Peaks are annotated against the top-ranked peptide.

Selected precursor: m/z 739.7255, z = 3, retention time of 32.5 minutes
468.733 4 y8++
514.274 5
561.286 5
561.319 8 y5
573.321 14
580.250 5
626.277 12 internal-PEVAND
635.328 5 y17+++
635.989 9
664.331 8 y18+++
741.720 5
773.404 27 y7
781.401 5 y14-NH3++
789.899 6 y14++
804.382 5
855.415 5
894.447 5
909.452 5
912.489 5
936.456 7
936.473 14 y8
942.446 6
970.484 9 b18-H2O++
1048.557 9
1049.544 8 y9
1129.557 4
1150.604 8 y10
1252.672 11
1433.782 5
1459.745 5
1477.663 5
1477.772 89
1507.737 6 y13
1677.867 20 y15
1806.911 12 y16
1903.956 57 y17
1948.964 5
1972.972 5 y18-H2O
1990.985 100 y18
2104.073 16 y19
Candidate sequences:
  LLSPEVANDKTLYPDAETIK: 0.99
Modifications: none
Monoisotopic mass: 2216.1576 Da
Precursor mass error: -1.3 ppm
Matched intensity: 61%
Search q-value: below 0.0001
Organism: Escherichia coli
Precursor neutral mass: 2216.155 Da

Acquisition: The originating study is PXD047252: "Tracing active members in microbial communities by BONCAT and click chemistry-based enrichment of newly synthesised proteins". The study's record names Saccharomyces cerevisiae and Escherichia coli str. K-12 substr. W3110. Experimental condition: extract: newly synthesised protein eluate (amino acid-blocked streptavidin beads). For digestion, trypsin was used. The mass spectrometer used for acquisition was Bruker Daltonics timsTOF series.